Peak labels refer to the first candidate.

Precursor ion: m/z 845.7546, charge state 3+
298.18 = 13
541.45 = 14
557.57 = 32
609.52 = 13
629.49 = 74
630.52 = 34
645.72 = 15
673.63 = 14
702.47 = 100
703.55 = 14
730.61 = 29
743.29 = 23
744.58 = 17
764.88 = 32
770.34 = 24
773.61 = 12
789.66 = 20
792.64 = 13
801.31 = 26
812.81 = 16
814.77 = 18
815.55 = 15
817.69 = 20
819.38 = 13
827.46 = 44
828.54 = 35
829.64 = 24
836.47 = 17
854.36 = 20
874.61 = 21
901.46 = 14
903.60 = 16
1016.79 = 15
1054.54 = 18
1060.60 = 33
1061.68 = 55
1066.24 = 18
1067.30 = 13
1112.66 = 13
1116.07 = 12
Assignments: 770.34 b6; 903.60 b18 2+; 874.61 y20-H2O 2+; 1054.54 y12 or b9
Leading candidate: YEYSNIAVNSVAIGGPAVGETGPGGR
Assignment confidence: 0.60
Other possibilities: another sequence or form 0.40
Measured neutral mass: 2534.242 Da

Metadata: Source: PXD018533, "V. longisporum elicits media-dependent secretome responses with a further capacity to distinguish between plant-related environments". This sample is of Verticillium longisporum origin. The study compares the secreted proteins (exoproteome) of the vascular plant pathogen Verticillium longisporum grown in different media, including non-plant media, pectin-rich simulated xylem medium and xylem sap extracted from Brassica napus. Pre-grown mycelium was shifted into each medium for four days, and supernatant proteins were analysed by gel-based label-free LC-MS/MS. Recorded for this sample: strain: Vl43; material: culture supernatant (exoproteome); medium: simulated xylem medium; time: 4 days in test medium after 4 days pre-culture. Digestion of the proteins employed trypsin. For these measurements the instrument was LTQ Orbitrap Velos and fragmentation was done by CID. MS2 resolution: low (0.5 m/z tolerance).